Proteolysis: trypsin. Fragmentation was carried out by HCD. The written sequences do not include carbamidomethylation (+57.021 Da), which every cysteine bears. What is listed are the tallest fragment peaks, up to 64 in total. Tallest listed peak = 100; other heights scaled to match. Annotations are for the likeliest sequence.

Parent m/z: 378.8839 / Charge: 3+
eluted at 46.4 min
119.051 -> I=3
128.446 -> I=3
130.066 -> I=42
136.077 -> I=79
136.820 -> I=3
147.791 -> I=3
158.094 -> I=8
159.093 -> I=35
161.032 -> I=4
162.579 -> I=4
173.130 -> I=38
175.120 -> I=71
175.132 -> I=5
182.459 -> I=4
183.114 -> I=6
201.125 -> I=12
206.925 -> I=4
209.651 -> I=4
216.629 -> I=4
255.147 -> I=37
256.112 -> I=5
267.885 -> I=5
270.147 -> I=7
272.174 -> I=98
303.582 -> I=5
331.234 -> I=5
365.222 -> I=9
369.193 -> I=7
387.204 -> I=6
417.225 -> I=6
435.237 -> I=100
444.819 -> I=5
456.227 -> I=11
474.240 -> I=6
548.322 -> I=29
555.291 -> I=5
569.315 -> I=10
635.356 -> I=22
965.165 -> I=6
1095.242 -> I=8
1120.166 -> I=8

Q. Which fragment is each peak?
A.
175.120,y1 +R
272.174,y2 +P
435.237,y3 +Y
548.322,y4 +L
635.356,y5 +S
201.125,b2 +IS
158.094,y1-NH3
255.147,y2-NH3
417.225,y3-H2O
183.114,b2-H2O
569.315,b5-H2O
173.130,a2
369.193,int. SLW-H2O
387.204,int. SLW
474.240,int. SLWS
136.077,immonium Y
159.093,immonium W

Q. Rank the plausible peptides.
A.
1. ISLWSLYPR (prob. 0.98)

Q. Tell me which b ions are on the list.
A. b2.

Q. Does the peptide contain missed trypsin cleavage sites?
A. None present.

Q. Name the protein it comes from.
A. Guanine nucleotide-binding protein subunit beta-like protein 1 (GNB1L, Q9BYB4), residues 318 to 326.

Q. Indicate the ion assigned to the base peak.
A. The peak at m/z 435.237 is y3: the last 3 residues (YPR), charge 1+.